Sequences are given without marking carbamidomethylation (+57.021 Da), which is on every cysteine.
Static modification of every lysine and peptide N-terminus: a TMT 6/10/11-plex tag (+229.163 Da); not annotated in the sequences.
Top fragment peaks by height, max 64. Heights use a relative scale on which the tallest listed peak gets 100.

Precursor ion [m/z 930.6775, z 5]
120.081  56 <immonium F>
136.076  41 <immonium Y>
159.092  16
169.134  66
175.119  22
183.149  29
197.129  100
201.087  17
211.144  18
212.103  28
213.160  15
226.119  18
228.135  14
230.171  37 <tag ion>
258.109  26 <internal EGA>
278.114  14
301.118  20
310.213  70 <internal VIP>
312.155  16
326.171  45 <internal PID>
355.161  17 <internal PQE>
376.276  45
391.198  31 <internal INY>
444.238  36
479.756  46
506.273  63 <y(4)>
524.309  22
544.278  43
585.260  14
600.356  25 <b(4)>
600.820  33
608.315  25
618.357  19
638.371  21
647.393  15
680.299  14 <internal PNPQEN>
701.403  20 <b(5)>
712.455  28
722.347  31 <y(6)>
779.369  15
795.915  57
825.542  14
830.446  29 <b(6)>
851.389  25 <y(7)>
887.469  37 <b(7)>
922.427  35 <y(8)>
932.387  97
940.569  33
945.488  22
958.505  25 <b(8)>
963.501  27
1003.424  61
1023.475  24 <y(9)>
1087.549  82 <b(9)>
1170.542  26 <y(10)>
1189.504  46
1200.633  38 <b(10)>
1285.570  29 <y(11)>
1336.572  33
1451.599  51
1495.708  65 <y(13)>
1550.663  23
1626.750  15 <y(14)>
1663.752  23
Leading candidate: AVAETEGAELINYIVIPNPQENVETVMPIDFTAESEPFRS
ID confidence: 90%
Chemical formula: C204[13C]4H323N48[15N]O69S
Calculated monoisotopic mass: 4648.3097 Da
Precursor mass error: +8.9 ppm
Share of listed intensity explained: 42%
Bond coverage: 16 of 39
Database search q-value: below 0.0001
Protein's organism: Synechococcus elongatus
Order not shown by the fragments: A1-E4, I11-V26, P28-I29, S35-E36, P37-S40

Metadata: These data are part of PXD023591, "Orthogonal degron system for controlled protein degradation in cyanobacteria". This sample is of Synechococcus elongatus PCC 7942 = FACHB-805 origin. Sample details: strain: PCC 7942; method: TMT labelling, nanoLC-MS/MS Q Exactive HF-X, HCD DDA; mixed conditions: uninduced, 2 h induced, 4 h induced degron system (3 replicates each). Protease used: trypsin.